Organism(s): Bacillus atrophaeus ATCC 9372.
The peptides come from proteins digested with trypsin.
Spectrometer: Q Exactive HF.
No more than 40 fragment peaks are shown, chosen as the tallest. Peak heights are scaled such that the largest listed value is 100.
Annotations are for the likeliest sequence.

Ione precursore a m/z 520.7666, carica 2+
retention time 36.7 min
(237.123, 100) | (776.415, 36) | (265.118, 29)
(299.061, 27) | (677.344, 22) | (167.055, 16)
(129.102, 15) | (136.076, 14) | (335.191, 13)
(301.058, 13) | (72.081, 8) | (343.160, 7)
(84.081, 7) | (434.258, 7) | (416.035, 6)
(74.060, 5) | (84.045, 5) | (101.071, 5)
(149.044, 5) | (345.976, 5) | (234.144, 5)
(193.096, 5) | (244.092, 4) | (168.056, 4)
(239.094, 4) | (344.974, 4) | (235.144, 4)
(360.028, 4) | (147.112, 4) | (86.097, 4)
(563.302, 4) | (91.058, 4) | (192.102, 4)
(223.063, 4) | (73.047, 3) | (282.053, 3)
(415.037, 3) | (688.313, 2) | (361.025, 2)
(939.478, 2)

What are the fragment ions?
{"147.11": "y1 +K", "234.14": "y2 +S", "335.19": "y3 +T", "434.26": "y4 +V", "563.30": "y5 +E", "677.34": "y6 +N", "776.42": "y7 +V", "939.48": "y8 +Y", "265.12": "b2 +TY", "129.10": "y1-H2O", "74.06": "a1", "237.12": "a2", "244.09": "internal NE", "343.16": "internal VNE", "72.08": "imm(V)", "84.05": "imm(E-H2O)", "84.08": "imm(K-NH3)", "136.08": "imm(Y)"}

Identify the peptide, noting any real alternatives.
TYVNEVTSK 0.99